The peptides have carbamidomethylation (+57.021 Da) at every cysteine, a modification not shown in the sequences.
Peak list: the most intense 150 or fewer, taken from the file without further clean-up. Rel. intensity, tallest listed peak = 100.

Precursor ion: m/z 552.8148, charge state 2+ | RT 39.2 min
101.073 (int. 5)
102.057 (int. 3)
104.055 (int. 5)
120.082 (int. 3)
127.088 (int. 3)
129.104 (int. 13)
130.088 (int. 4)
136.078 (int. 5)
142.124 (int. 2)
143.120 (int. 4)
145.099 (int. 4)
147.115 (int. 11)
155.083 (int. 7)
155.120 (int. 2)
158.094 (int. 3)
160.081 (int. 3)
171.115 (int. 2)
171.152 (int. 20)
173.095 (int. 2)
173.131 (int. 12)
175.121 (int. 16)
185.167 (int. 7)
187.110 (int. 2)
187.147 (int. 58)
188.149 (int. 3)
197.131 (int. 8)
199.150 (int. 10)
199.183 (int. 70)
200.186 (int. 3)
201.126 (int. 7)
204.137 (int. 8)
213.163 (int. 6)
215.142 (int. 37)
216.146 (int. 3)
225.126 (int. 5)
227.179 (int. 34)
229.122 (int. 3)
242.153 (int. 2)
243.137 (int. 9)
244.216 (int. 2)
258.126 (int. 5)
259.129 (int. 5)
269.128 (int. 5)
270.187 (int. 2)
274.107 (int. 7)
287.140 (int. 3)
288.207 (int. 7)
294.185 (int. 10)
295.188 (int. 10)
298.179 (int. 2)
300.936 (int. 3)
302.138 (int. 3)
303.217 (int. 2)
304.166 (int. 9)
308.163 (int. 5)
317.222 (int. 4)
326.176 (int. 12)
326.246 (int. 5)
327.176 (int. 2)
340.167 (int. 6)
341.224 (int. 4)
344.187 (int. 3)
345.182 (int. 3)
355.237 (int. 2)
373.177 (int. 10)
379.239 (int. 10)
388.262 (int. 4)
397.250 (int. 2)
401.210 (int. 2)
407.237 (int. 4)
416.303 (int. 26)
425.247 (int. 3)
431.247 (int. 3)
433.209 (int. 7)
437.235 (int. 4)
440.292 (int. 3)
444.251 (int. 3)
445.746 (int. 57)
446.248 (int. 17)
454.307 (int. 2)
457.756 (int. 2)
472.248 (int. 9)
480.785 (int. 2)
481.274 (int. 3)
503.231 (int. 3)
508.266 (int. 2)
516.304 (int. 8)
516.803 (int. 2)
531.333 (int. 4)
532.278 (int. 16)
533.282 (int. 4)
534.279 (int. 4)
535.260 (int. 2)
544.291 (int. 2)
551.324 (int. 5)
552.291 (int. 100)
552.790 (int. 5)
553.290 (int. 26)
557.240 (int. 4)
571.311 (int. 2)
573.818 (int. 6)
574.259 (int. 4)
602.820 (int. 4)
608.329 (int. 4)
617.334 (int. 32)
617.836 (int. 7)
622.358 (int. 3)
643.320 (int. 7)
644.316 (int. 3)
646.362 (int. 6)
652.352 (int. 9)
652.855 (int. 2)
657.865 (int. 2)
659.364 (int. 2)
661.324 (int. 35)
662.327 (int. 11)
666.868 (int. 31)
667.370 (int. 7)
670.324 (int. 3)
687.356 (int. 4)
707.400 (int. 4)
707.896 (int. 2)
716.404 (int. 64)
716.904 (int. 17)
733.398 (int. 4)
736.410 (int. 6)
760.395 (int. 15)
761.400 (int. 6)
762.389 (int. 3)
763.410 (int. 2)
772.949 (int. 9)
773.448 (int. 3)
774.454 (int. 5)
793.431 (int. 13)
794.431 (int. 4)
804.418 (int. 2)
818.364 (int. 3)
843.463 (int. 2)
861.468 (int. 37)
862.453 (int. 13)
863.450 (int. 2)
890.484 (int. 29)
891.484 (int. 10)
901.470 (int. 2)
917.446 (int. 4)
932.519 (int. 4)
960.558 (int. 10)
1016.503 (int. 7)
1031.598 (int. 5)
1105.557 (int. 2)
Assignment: TIPGNAYALGK, 0.99
PTMs: none; Calculated monoisotopic mass: 1103.5975 Da; Precursor mass error: +15.9 ppm; Explained intensity: 24%; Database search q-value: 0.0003; Protein: Arginine repressor (argR, A0AAW9K503); Protein positions: 98-108; Stretches of unproven order: T1-I2, A6-Y7
Assignments: 147.115 y1 | 204.137 y2 | 317.222 y3 | 388.262 y4 | 622.358 y6 | 736.410 y7 | 793.431 y8 | 890.484 y9 | 445.746 y9++ | 215.142 b2 | 129.104 y1-H2O | 130.088 y1-NH3 | 187.110 y2-NH3 | 437.235 y9-NH3++ | 197.131 b2-H2O | 294.185 b3-H2O | 187.147 a2 | 242.153 internal-ALG | 269.128 internal-PGN | 340.167 internal-PGNA | 503.231 internal-PGNAY | 136.078 Imm-Y | 188.149 a2 iso1 | 216.146 b2 iso1 | 446.248 y9++ iso1 | 794.431 y8 iso1 | 891.484 y9 iso1

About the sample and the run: Proteins were digested with trypsin. The instrument in this experiment was Q Exactive HF-X; ions were fragmented by HCD.